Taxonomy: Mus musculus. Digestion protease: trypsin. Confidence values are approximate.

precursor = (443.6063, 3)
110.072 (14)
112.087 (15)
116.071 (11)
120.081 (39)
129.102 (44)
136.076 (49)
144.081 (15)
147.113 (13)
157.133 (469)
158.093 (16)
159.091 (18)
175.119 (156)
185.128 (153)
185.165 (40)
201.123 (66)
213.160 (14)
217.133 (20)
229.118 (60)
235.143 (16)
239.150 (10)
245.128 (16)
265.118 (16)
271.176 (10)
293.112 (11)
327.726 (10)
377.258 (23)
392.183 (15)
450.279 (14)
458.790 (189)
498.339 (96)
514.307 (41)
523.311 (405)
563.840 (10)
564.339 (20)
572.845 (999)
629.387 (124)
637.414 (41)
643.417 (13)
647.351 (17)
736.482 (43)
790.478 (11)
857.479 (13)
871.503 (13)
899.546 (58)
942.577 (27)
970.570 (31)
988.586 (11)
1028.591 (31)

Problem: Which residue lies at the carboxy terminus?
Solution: It is arginine (R).

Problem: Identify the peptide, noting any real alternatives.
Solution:
1. ALVEYVRPLLR (prob. 0.99)

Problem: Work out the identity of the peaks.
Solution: 112.087 = imm(R-NH3); 136.076 = imm(Y); 157.133 = a2+; 158.093 = y1-NH3+; 175.119 = y1+; 185.128 = b2+; 185.165 = int LV-CO; 201.123 = int VE-CO; 213.160 = int LV; 229.118 = int VE; 265.118 = int EY-CO; 271.176 = y2-NH3+; 293.112 = int EY; 327.726 = y5++; 377.258 = y6++; 392.183 = int VEY; 450.279 = y7-NH3++; 458.790 = y7++; 498.339 = y4+; 514.307 = y8-H2O++; 523.311 = y8++; 563.840 = y9-H2O++; 572.845 = y9++; 629.387 = y10++; 637.414 = y5-NH3+; 736.482 = y6-NH3+; 899.546 = y7-NH3+; 1028.591 = y8-NH3+

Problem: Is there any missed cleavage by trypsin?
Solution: Zero.

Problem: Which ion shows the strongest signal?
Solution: m/z 572.845 is labelled y9++, which refers to the last 9 residues (VEYVRPLLR), charge 2+.